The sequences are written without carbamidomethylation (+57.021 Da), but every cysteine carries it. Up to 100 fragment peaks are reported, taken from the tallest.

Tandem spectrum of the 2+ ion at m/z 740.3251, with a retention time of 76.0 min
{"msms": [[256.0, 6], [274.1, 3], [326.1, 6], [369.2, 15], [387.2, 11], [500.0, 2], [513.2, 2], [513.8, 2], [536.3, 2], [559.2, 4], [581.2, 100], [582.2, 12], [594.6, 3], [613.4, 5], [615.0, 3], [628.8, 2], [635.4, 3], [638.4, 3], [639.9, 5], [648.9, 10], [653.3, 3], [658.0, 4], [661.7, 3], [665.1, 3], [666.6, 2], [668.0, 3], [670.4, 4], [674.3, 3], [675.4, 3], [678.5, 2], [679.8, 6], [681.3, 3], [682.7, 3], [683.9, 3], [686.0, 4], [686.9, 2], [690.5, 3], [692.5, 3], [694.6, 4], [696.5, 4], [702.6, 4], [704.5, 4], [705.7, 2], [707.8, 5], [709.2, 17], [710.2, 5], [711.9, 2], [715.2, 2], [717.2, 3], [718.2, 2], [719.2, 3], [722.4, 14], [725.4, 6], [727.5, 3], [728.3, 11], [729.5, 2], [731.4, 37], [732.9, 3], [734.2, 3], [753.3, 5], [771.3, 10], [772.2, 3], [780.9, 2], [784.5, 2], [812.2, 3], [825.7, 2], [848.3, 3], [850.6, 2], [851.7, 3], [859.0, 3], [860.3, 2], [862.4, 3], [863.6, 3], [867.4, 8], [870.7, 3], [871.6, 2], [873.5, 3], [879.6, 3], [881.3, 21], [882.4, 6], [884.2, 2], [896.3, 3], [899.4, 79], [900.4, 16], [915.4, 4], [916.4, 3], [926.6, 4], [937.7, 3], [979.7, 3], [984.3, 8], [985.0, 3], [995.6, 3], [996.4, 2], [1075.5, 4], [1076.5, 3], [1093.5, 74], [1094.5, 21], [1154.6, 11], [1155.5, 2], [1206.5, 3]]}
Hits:
1) N(deam)ASLPEGTQPGTCF | secure
Mods: deamidation on N1 | Chemical formula: C62H94N16O24S | Error: +0.6 ppm | Bond coverage: 7 of 13 | Protein: Protocadherin-16 (DCHS1, Q96JQ0) | Position in protein: 584-597 | Species: Homo sapiens | Neutral mass: 1478.636 Da | Order not fixed by the main ion series: N1-S3, P5-E6, P10-T12, C13-F14
Marked peaks: 256.0 b3-H2O; 274.1 b3; 326.1 y2; 369.2 b4-H2O; 387.2 b4; 581.2 y5; 582.2 y5 13C; 613.4 b6; 653.3 b7-NH3; 670.4 b7; 709.2 y6; 710.2 y6 13C; 731.4 precursor-H2O++; 753.3 b8-H2O; 771.3 b8; 772.2 b8 13C; 867.4 y8; 881.3 b9-H2O; 899.4 b9; 900.4 b9 13C; 1075.5 y10-H2O; 1093.5 y10; 1094.5 y10 13C; 1154.6 b12; 1155.5 b12 13C; 1206.5 y11

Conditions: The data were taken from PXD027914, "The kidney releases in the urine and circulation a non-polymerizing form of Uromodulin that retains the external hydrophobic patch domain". In terms of species, the sample is from Homo sapiens. Sample conditions: method: Orbitrap Fusion Lumos, chymotrypsin digest, CID. Peptides were generated by digestion with chymotrypsin. Fragment ions were generated by CID. Fragment m/z values are accurate only to about 0.5.